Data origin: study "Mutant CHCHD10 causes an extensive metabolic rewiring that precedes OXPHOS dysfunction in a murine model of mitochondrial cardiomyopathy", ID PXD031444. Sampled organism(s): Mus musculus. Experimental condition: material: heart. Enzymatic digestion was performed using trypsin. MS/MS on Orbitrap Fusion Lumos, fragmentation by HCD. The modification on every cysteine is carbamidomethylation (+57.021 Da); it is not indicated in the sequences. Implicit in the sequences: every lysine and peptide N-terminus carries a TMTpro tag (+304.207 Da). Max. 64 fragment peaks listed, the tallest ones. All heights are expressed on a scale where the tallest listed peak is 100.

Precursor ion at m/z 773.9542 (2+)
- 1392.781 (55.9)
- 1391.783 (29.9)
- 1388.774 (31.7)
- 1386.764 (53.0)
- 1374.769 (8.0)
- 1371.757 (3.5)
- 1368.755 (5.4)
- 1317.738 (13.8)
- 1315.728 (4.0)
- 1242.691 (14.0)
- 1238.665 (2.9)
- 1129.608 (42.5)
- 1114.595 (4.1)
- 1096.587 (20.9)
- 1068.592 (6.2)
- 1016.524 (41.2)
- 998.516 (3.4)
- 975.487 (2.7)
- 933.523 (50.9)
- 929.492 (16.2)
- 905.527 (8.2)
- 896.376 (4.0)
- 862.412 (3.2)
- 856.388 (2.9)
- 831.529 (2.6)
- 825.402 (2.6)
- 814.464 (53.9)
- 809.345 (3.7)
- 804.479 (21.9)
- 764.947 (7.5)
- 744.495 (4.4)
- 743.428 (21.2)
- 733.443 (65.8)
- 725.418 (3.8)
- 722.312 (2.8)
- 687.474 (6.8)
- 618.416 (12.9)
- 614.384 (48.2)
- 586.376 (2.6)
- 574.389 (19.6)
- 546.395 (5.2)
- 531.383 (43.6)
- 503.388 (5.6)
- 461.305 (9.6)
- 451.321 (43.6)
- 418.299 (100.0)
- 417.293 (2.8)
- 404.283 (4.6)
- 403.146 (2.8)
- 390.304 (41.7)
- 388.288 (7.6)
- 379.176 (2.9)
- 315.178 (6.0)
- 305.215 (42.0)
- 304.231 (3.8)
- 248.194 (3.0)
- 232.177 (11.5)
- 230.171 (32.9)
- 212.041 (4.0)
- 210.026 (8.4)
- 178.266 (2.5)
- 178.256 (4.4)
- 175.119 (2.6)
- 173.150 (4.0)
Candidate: IISDAEYK - secure
Formula: C58[13C]14H117N11[15N]4O21
Backbone bonds with an ion: 7 of 7
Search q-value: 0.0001
Protein match: Nebulette (Nebl, Q0II04)
Organism: Mus musculus
Stretches of unproven order: none
Annotated peaks: 305.215: cleaved tag, 390.304: a1, 403.146: internal SDAE, 418.299: b1, 451.321: y1, 503.388: a2, 531.383: b2, 614.384: y2, 618.416: b3, 725.418: y3-H2O, 733.443: b4, 743.428: y3, 764.947: p-H2O²⁺, 804.479: b5, 814.464: y4, 905.527: a6, 929.492: y5, 933.523: b6, 998.516: y6-H2O, 1016.524: y6, 1068.592: a7, 1096.587: b7, 1129.608: y7